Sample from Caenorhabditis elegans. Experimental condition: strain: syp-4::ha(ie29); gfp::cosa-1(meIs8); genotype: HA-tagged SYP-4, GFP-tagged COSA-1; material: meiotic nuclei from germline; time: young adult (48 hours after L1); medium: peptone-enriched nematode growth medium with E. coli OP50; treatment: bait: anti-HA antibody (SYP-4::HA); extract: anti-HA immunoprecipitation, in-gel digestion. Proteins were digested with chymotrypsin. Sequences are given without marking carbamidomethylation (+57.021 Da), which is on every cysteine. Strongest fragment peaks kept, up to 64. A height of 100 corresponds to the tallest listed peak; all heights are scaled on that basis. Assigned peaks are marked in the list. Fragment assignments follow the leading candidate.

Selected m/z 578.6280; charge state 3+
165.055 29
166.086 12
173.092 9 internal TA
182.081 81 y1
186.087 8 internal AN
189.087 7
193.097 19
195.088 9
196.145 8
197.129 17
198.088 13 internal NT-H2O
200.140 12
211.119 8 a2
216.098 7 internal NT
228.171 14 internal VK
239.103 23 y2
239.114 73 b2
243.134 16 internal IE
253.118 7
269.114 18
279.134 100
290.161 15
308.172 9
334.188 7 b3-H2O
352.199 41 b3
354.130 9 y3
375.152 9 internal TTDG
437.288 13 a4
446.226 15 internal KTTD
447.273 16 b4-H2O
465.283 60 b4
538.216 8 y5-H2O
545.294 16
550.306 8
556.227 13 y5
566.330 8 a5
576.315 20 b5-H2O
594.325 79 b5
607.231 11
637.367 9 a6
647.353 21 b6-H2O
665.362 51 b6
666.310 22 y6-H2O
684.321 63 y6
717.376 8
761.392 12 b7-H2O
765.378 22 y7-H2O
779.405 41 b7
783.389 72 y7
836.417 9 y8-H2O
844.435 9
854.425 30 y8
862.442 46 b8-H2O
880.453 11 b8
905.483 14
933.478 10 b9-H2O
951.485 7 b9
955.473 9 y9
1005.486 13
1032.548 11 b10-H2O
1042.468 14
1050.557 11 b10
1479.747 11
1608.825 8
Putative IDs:
* HTLIEANTAVKTTDGY: 99%
Modifications: none
Formula: C75H120N20O27
Calculated monoisotopic mass: 1732.8632 Da
Precursor mass error: -0.6 ppm
Bond coverage: 13 of 15
Species: Caenorhabditis elegans